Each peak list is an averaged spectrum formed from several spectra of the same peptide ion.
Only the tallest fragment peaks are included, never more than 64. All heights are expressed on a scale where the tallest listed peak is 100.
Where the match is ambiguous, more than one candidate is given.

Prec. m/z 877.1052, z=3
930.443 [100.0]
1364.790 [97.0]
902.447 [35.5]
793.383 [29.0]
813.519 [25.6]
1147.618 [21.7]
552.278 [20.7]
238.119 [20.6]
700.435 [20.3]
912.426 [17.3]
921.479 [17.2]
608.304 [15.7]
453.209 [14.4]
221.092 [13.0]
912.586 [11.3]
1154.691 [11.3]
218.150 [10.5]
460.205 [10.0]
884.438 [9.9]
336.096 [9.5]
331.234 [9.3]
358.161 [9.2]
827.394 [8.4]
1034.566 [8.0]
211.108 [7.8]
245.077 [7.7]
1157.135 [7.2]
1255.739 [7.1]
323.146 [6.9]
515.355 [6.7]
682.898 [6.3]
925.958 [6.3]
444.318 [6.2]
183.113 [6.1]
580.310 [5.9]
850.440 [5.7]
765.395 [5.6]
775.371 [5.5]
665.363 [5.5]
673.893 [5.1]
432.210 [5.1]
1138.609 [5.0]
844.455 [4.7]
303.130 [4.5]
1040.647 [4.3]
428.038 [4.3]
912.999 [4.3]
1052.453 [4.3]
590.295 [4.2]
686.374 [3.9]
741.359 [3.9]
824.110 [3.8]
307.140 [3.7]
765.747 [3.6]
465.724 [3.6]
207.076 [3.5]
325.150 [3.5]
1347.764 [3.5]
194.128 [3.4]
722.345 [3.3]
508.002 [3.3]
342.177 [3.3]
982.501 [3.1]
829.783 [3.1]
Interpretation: REDLLH(+79.97)GGAHKT(+79.97)NQVLGQALLAK (90%)
Modifications: phosphorylation on H6 and phosphorylation on T12 | Chemical formula: C107H183N35O38P2 | Explained intensity: 15% | Taxon: Escherichia coli | Order not shown by the fragments: R1-T12, G17-Q18, A22-K23
Fragment ions:
930.443 [100.0] ?
1364.790 [97.0] ?
902.447 [35.5] ?
793.383 [29.0] ?
813.519 [25.6] y8
1147.618 [21.7] ?
552.278 [20.7] ?
238.119 [20.6] ?
700.435 [20.3] y7
912.426 [17.3] ?
921.479 [17.2] ?
608.304 [15.7] ?
453.209 [14.4] ?
221.092 [13.0] ?
912.586 [11.3] y9
1154.691 [11.3] y11
218.150 [10.5] y2
460.205 [10.0] ?
884.438 [9.9] ?
336.096 [9.5] ?
331.234 [9.3] y3
358.161 [9.2] ?
827.394 [8.4] ?
1034.566 [8.0] ?
211.108 [7.8] ?
245.077 [7.7] ?
1157.135 [7.2] ?
1255.739 [7.1] ?
323.146 [6.9] ?
515.355 [6.7] y5
682.898 [6.3] ?
925.958 [6.3] ?
444.318 [6.2] y4
183.113 [6.1] ?
580.310 [5.9] ?
850.440 [5.7] ?
765.395 [5.6] ?
775.371 [5.5] ?
665.363 [5.5] ?
673.893 [5.1] ?
432.210 [5.1] ?
1138.609 [5.0] ?
844.455 [4.7] p-H3PO4+++
303.130 [4.5] ?
1040.647 [4.3] y10
428.038 [4.3] ?
912.999 [4.3] ?
1052.453 [4.3] ?
590.295 [4.2] ?
686.374 [3.9] ?
741.359 [3.9] ?
824.110 [3.8] ?
307.140 [3.7] ?
765.747 [3.6] ?
465.724 [3.6] ?
207.076 [3.5] ?
325.150 [3.5] ?
1347.764 [3.5] ?
194.128 [3.4] ?
722.345 [3.3] ?
508.002 [3.3] ?
342.177 [3.3] ?
982.501 [3.1] ?
829.783 [3.1] ?

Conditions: Taxon: Escherichia coli. Acquired with HCD fragmentation.